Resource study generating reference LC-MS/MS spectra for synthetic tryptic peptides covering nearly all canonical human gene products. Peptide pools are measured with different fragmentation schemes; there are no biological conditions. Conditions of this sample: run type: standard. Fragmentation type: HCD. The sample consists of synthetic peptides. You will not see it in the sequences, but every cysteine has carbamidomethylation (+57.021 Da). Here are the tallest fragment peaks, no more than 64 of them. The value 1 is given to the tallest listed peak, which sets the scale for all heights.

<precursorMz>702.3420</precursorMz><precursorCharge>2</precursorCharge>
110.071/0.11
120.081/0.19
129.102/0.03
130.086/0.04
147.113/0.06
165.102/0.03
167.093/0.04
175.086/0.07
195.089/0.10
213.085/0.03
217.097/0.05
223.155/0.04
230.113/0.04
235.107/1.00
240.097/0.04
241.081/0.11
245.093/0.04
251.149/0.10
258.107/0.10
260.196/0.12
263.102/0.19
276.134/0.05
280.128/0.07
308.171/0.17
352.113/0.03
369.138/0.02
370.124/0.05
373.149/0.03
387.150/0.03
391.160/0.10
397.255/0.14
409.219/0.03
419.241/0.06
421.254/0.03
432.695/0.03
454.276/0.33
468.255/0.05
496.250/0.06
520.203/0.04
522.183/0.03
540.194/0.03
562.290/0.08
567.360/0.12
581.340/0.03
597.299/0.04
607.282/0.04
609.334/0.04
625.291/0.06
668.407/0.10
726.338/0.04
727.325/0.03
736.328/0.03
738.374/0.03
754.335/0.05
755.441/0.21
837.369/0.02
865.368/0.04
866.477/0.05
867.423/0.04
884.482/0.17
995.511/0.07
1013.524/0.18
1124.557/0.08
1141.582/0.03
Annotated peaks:
235.107,a2
454.276,y4
755.441,y7
120.081,F immonium
263.102,b2
1013.524,y9
308.171,int IGH
884.482,y8
397.255,y3
260.196,y2
567.360,y5
110.071,H immonium
195.089,int GH
258.107,int QE
668.407,y6
251.149,int HL
391.160,b3
562.290,y10-18^2+
1124.557,y10-17
995.511,y9-18
147.113,y1
866.477,y8-18
276.134,int FQ
167.093,int GH-28
240.097,int QE-18
520.203,b4
223.155,int HL-28
245.093,b2-18
230.113,int QE-28
130.086,y1-17
387.150,int QEE
129.102,y1-18
1141.582,y10
421.254,int IGHL
409.219,int TIGH
373.149,b3-18
369.138,int QEE-18
Possible peptides:
1. DFQEESTIGHLK - confident
Precursor mass error: -2.4 ppm
Backbone bonds with an ion: 10 of 11
Order not fixed by the main ion series: D1-F2